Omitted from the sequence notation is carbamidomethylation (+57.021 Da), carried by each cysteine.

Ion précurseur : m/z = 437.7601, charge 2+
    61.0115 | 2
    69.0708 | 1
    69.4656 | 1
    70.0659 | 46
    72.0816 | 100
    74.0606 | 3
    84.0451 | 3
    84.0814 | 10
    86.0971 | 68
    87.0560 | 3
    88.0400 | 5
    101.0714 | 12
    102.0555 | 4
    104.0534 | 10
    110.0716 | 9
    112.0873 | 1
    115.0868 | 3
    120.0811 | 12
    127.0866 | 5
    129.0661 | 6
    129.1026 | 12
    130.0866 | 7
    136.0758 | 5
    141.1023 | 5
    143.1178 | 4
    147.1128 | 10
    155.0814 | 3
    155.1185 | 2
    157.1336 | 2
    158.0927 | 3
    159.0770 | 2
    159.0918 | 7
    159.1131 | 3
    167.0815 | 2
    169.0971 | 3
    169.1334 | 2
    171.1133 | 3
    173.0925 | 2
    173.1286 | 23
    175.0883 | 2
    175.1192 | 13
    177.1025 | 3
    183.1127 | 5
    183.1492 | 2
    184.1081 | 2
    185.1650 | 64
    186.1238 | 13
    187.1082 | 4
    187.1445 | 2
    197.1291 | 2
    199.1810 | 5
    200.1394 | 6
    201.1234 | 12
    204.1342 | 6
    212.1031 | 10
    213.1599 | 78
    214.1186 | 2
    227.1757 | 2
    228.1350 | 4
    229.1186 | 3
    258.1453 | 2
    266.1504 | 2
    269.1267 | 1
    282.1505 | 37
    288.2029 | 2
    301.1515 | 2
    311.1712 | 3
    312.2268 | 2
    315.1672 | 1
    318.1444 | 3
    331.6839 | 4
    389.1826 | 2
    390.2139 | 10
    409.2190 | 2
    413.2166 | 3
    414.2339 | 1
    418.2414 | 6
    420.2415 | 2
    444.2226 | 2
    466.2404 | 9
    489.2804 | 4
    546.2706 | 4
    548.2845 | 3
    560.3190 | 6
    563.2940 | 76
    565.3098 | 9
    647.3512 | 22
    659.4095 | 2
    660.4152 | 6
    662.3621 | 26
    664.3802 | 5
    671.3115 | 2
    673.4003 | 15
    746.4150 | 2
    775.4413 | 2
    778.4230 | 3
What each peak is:
175.1192 y1 +R
409.2190 y3 +YA
466.2404 y4 +G
563.2940 y5 +P
282.1505 y5²⁺
662.3621 y6 +V
331.6839 y6²⁺
775.4413 y7 +I
213.1599 b2 +VI
312.2268 b3 +V
158.0927 y1-NH3
546.2706 y5-NH3
185.1650 a2
127.0866 int. PG-CO
155.0814 int. PG
169.1334 int. VP-CO
197.1291 int. VP
318.1444 int. PGY
389.1826 int. PGYA
70.0659 imm P
72.0816 imm V
86.0971 imm L/I
112.0873 imm R-NH3
136.0758 imm Y
Suggested sequence: VIVPGYAR
Probability: 0.98
Mods: none | Elemental formula: C41H67N11O10 | Theoretical neutral mass: 873.5072 Da | Error: -1.8 ppm | Matched intensity: 60% | Neutral mass: 873.506 Da | Order not shown by the fragments: Y6-A7

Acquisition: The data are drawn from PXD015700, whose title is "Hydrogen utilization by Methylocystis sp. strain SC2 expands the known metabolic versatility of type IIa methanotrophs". Sample: Methylocystis hydrogenophila. Sample details: strain: SC2; material: cells. Digestion: trypsin. Measured on Q Exactive.